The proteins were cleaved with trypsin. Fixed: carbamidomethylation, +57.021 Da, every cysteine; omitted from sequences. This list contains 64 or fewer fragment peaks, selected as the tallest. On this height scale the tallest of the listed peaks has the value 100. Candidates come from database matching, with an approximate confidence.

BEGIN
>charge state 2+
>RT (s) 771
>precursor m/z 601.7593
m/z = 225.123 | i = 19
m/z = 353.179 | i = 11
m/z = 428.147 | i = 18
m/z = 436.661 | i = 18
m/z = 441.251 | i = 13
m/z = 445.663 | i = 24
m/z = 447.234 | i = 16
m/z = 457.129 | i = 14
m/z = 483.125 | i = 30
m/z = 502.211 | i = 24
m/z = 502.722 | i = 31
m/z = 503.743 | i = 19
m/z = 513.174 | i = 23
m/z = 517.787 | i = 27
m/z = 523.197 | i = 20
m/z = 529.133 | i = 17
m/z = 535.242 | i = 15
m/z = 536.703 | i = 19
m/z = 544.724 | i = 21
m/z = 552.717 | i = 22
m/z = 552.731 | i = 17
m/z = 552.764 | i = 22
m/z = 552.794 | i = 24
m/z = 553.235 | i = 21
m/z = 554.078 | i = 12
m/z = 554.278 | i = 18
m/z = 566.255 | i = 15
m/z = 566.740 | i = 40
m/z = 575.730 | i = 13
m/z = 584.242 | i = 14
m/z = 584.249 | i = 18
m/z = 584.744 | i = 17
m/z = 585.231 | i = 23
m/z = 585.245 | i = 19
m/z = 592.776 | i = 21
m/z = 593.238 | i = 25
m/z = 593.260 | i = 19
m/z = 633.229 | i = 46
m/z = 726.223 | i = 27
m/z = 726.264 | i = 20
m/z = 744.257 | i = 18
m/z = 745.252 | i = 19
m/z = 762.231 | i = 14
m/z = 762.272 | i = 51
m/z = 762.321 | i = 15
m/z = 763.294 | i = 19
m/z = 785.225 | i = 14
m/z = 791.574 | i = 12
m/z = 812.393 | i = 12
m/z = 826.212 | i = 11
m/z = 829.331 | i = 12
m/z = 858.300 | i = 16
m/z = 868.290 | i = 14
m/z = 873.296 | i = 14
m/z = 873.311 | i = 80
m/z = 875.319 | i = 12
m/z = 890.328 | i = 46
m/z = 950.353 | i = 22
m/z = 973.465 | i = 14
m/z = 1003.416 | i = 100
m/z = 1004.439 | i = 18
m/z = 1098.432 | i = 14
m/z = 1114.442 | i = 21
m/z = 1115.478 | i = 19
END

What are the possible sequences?
AQLQEY(ph)QDK 99%

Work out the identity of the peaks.
1003.416  y7
762.272  y5
633.229  y4
890.328  y6
502.211  y7^2
1114.442  y8-NH3
745.252  y5-NH3
436.661  y6-H2O^2
744.257  y5-H2O
873.296  y6-NH3
441.251  b4

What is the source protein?
Golgin subfamily B member 1 (GOLGB1, Q14789), residues 2919 to 2927.

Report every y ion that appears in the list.
y4, y5, y6 and y7.

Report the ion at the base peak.
The annotation at m/z 1003.416 is y7, which stands for the last 7 residues (LQEYQDK), charge 1+.

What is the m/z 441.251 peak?
Peak m/z 441.251 -> b4: the first 4 residues (AQLQ), charge 1+.